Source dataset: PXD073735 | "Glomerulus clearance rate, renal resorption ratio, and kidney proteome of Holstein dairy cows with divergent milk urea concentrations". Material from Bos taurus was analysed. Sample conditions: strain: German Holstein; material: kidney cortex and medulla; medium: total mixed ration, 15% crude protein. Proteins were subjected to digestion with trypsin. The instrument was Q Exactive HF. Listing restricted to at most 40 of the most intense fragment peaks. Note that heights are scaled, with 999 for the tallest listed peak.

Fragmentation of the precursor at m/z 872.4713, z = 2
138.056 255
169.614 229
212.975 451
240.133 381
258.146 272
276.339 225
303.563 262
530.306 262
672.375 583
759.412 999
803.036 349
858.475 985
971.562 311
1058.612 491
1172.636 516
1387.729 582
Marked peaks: y5 530.306, y7 +AA 672.375, y8 +S 759.412, y9 +V 858.475, y10 +I 971.562, y12 +NS 1172.636, y14 +SQ 1387.729, b3 +VAS 258.146, b3-H2O 240.133
Leading candidate: VASVSQNSIVSAAGNIAR
Confidence: 99%
Elemental formula: C72H126N24O26
Calculated mass: 1742.9275 Da
Bonds covered: 8 of 17
Residues the ladder does not order: V1-S3, S5-Q6, N7-S8, G14-R18